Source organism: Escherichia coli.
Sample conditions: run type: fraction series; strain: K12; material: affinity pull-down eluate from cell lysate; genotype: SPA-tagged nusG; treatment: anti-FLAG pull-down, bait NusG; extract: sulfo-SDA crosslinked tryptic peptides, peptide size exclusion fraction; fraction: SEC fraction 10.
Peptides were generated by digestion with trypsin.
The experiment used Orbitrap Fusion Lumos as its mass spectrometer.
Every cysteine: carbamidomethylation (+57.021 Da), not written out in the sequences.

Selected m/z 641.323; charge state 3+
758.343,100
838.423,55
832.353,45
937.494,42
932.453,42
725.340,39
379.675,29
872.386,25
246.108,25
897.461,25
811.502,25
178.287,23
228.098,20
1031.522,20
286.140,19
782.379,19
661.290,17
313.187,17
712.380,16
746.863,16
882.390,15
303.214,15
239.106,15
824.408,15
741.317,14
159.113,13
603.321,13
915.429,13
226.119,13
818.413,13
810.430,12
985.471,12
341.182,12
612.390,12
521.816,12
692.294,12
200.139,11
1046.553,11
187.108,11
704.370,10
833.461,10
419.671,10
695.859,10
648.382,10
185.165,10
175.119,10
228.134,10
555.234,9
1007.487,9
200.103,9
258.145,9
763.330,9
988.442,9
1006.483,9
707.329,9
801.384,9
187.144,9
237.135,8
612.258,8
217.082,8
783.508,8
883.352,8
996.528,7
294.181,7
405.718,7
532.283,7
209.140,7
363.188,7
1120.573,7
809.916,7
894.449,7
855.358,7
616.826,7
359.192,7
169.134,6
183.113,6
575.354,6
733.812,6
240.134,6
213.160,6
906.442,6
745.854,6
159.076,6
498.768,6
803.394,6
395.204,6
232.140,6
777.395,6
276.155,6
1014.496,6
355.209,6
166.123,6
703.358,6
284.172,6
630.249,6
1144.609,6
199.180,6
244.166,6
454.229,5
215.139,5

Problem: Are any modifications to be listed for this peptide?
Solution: No modification to report.

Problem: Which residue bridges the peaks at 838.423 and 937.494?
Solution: The spacing comes out at 99.071. That corresponds to valine (V), residue mass 99.068.

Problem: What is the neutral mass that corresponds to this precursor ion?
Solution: That works out to 1920.947 Da: (m/z − 1.00728) × 3.

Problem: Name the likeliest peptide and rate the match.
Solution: {"LNHCSLLVINPGNNNDK": "very strong"}

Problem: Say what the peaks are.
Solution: 200.139 = a2; 228.134 = b2; 379.675 = y7²⁺; 612.258 = b5; 661.290 = y6; 707.329 = b6-H2O; 725.340 = b6; 741.317 = y7-NH3; 758.343 = y7; 810.430 = a7; 838.423 = b7; 855.358 = y8-NH3; 872.386 = y8; 937.494 = b8; 985.471 = y9

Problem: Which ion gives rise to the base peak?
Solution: m/z 758.343 is assigned as y7, that is, the last 7 residues (PGNNNDK), charge 1+.

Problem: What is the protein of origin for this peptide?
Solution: Cyclic di-GMP binding protein BcsE (bcsE, P37657), residues 140 to 156.

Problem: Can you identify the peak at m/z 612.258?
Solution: The peak at m/z 612.258 is assigned to b5, which represents the first 5 residues (LNHCS), charge 1+.

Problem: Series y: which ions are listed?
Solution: y6, y7, y8 and y9.